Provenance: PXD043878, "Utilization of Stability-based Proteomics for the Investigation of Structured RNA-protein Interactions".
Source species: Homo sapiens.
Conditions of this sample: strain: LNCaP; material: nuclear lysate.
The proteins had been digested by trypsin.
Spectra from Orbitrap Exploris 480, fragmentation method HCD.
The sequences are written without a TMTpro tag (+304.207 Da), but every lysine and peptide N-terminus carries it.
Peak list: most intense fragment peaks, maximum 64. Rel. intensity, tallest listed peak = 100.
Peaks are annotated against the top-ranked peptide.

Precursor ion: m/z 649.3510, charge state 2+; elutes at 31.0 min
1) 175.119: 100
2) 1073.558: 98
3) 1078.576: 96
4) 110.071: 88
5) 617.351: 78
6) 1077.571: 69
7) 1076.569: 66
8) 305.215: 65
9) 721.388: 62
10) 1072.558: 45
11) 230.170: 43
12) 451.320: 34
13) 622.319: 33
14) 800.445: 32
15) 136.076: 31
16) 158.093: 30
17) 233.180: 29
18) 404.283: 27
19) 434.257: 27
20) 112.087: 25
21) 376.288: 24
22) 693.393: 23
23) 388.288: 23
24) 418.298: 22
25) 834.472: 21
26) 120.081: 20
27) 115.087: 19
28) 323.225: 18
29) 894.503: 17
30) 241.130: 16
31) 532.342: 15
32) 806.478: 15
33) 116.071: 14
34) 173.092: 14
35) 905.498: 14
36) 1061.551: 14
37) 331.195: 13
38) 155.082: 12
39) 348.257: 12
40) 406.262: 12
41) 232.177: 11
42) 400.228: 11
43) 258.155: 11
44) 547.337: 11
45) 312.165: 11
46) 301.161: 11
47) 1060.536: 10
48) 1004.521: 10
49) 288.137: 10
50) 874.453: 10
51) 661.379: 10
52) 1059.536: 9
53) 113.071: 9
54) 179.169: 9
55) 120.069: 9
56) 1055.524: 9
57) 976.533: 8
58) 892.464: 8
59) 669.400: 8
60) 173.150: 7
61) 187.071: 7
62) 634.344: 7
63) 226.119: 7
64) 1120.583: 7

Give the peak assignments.
- y1 +R, 175.119
- b1 +E, 434.257
- b3 +MG, 622.319
- b4 +V, 721.388
- b5 +I, 834.472
- y1-NH3, 158.093
- y2-CH4SO, 258.155
- y4-CH4SO, 400.228
- y7-CH4SO, 669.400
- y8-CH4SO, 800.445
- a1, 406.262
- a4, 693.393
- a5, 806.478
- precursor-CH4SO²⁺, 617.351
- imm. R-NH3, 112.087
- tag ion, 305.215

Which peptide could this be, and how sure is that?
EMGVIAAM[Oxidation]R [0.99]

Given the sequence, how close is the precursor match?
theoretical_mz=649.3500; error=+1.5 ppm.